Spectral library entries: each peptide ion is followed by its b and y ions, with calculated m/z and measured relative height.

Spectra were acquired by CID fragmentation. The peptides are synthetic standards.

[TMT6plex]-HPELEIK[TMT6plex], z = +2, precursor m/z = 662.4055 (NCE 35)
366.2469; I=2 [y4^2+],
367.2291; I=41 [b1],
376.2757; I=7 [y1],
479.2946; I=2 [y6^2+],
489.3598; I=12 [y2],
593.3245; I=6 [b3],
618.4024; I=7 [y3],
706.4086; I=3 [b4],
731.4865; I=11 [y4],
835.4511; I=8 [b5],
860.5291; I=2 [y5],
948.5352; I=4 [b6],
957.5818; I=100 [y6]

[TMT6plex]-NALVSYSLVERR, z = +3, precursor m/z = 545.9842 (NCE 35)
166.1137; I=81 [y2^2+],
175.1190; I=31 [y1],
230.6350; I=11 [y3^2+],
280.1692; I=6 [y4^2+],
331.2201; I=24 [y2],
336.7112; I=8 [y5^2+],
344.2131; I=12 [b1],
380.2272; I=10 [y6^2+],
415.2502; I=38 [b2],
460.2627; I=19 [y3],
461.7589; I=14 [y7^2+],
505.2749; I=14 [y8^2+],
528.3343; I=80 [b3],
554.8091; I=6 [y9^2+],
559.3311; I=18 [y4],
611.3511; I=12 [y10^2+],
627.4027; I=89 [b4],
646.8697; I=27 [y11^2+],
672.4152; I=10 [y5],
714.4348; I=57 [b5],
731.4168; I=100 [b11^2+],
759.4471; I=10 [y6],
877.4981; I=10 [b6],
922.5105; I=2 [y7],
964.5301; I=19 [b7],
1009.5425; I=3 [y8],
1077.6141; I=7 [b8],
1176.6826; I=8 [b9],
1305.7252; I=58 [b10]

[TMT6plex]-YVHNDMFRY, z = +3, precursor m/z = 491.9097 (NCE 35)
182.0812; I=2 [y1],
315.1841; I=73 [b3^2+],
338.1823; I=5 [y2],
366.1627; I=1 [y5^2+],
372.2055; I=43 [b4^2+],
393.2336; I=66 [b1],
423.1842; I=4 [y6^2+],
429.7190; I=100 [b5^2+],
485.2507; I=19 [y3],
495.2393; I=1 [b6^2+],
541.2478; I=1 [y8^2+],
568.7734; I=4 [b7^2+],
616.2912; I=42 [y4],
629.3608; I=27 [b3],
646.8240; I=2 [b8^2+],
731.3181; I=39 [y5],
845.3610; I=45 [y6]

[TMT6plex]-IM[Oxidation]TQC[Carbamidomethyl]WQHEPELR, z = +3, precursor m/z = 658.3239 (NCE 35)
288.2030; I=42 [y2],
390.7036; I=12 [y6^2+],
514.2984; I=46 [y4],
547.7725; I=4 [y8^2+],
627.7878; I=12 [y9^2+],
643.3409; I=29 [y5],
665.8153; I=12 [b8^2+],
719.3959; I=17 [b4],
730.3366; I=75 [b9^2+],
780.3999; I=42 [y6],
815.8587; I=8 [y12^2+],
843.3843; I=100 [b11^2+],
879.4266; I=17 [b5],
899.9263; I=8 [b12^2+],
908.4584; I=17 [y7],
1065.5059; I=4 [b6],
1193.5645; I=12 [b7]

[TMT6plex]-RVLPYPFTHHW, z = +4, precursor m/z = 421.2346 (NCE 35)
193.6393; I=1 [b1^2+],
205.0972; I=6 [y1],
240.1111; I=1 [y3^2+],
243.1735; I=1 [b2^2+],
275.4661; I=4 [y6^3+],
290.6350; I=6 [y4^2+],
299.7155; I=12 [b3^2+],
342.1561; I=11 [y2],
348.2419; I=13 [b4^2+],
399.8662; I=1 [y9^3+],
412.6956; I=11 [y6^2+],
429.7736; I=100 [b5^2+],
447.5941; I=1 [b9^3+],
478.3000; I=11 [b6^2+],
479.2150; I=12 [y3],
493.2804; I=35 [b10^3+],
494.2272; I=2 [y7^2+],
551.8342; I=16 [b7^2+],
580.2626; I=25 [y4],
602.3580; I=2 [b8^2+],
648.8298; I=1 [y10^2+],
670.8875; I=11 [b9^2+],
727.3311; I=6 [y5],
824.3839; I=2 [y6]

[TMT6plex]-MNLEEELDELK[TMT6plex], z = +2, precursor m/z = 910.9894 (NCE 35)
361.2107; I=11 [b1],
376.2757; I=29 [y1],
475.2536; I=20 [b2],
489.3598; I=30 [y2],
588.3377; I=16 [b3],
617.3242; I=5 [y8^2+],
618.4024; I=91 [y3],
717.3802; I=38 [b4],
733.4293; I=27 [y4],
846.5134; I=61 [y5],
975.4655; I=55 [b6],
1088.5496; I=19 [b7],
1104.5986; I=29 [y7],
1203.5764; I=100 [b8],
1233.6412; I=23 [y8],
1332.6190; I=35 [b9],
1346.7252; I=11 [y9],
1445.7031; I=24 [b10],
1460.7682; I=17 [y10]

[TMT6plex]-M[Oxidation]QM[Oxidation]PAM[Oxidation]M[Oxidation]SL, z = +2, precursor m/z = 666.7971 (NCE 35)
366.1693; I=11 [y3],
377.2056; I=3 [b1],
505.2642; I=8 [b2],
513.2047; I=21 [y4],
584.2418; I=7 [y5],
652.2996; I=100 [b3],
681.2946; I=81 [y6],
749.3524; I=1 [b4],
820.3895; I=37 [b5],
828.3300; I=6 [y7],
956.3886; I=2 [y8],
967.4249; I=33 [b6],
1114.4602; I=2 [b7]

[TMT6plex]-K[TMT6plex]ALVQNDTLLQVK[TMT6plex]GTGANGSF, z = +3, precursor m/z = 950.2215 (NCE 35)
329.7362; I=2 [b2^2+],
386.2783; I=6 [b3^2+],
424.1827; I=2 [y4],
435.8125; I=4 [b4^2+],
495.2198; I=1 [y5],
499.8418; I=6 [b5^2+],
534.2878; I=3 [y9^2+],
552.2413; I=3 [y6],
556.8632; I=4 [b6^2+],
583.8220; I=1 [y10^2+],
587.4281; I=4 [b1],
614.3767; I=76 [b7^2+],
647.8513; I=1 [y11^2+],
653.2889; I=2 [y7],
658.4652; I=3 [b2],
664.9006; I=30 [b8^2+],
704.3933; I=2 [y12^2+],
710.3104; I=16 [y8],
721.4426; I=89 [b9^2+],
760.9354; I=8 [y13^2+],
771.5493; I=8 [b3],
777.9846; I=42 [b10^2+],
842.0139; I=62 [b11^2+],
870.6177; I=10 [b4],
891.5481; I=23 [b12^2+],
998.6763; I=7 [b5],
1067.5682; I=47 [y9],
1070.1770; I=100 [b13^2+],
1098.6877; I=20 [b14^2+],
1112.7192; I=4 [b6],
1131.6182; I=2 [y20^2+],
1149.2117; I=37 [b15^2+],
1166.6367; I=27 [y10],
1177.7224; I=12 [b16^2+],
1213.2410; I=39 [b17^2+],
1227.7461; I=9 [b7],
1270.2623; I=3 [b18^2+],
1294.6953; I=24 [y11],
1298.7731; I=3 [b19^2+],
1328.7938; I=6 [b8],
1407.7793; I=13 [y12],
1441.8779; I=7 [b9],
1520.8634; I=3 [y13],
1554.9619; I=6 [b10],
1621.9111; I=6 [y14],
1683.0205; I=2 [b11],
1782.0890; I=2 [b12]

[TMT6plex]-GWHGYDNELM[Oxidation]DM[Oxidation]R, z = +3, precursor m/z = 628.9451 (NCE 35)
305.6686; I=23 [b3^2+],
322.1544; I=55 [y2],
334.1793; I=36 [b4^2+],
415.7110; I=27 [b5^2+],
437.1813; I=9 [y3],
473.2710; I=100 [b2],
530.2459; I=45 [b7^2+],
584.2167; I=32 [y4],
594.7672; I=100 [b8^2+],
609.7419; I=14 [y9^2+],
610.3299; I=45 [b3],
651.3093; I=32 [b9^2+],
667.3514; I=9 [b4],
697.3008; I=36 [y5],
706.7821; I=5 [y11^2+],
724.8270; I=14 [b10^2+],
782.3404; I=86 [b11^2+],
826.3433; I=14 [y6],
855.8581; I=9 [b12^2+],
940.3863; I=27 [y7],
945.4417; I=5 [b6],
1055.4132; I=18 [y8],
1275.4980; I=5 [y10]

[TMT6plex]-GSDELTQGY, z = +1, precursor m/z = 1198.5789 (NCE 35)
374.2237; I=4 [b2],
489.2506; I=87 [b3],
618.2932; I=68 [b4],
731.3773; I=60 [b5],
832.4250; I=45 [b6],
960.4836; I=100 [b7],
1017.5050; I=55 [b8]

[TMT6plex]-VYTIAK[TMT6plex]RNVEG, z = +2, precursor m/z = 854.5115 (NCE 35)
329.2386; I=13 [b1],
466.2798; I=1 [y6^2+],
492.3019; I=10 [b2],
501.7983; I=1 [y7^2+],
558.3403; I=2 [y8^2+],
567.8680; I=4 [b6^2+],
574.2944; I=6 [y5],
593.3496; I=13 [b3],
608.8642; I=3 [y9^2+],
645.9185; I=11 [b7^2+],
690.3959; I=9 [y10^2+],
702.9400; I=23 [b8^2+],
706.4337; I=9 [b4],
752.4742; I=35 [b9^2+],
777.4708; I=17 [b5],
816.9955; I=100 [b10^2+],
931.5522; I=7 [y6],
1002.5894; I=19 [y7],
1115.6735; I=11 [y8],
1134.7288; I=5 [b6],
1216.7211; I=14 [y9],
1379.7844; I=26 [y10]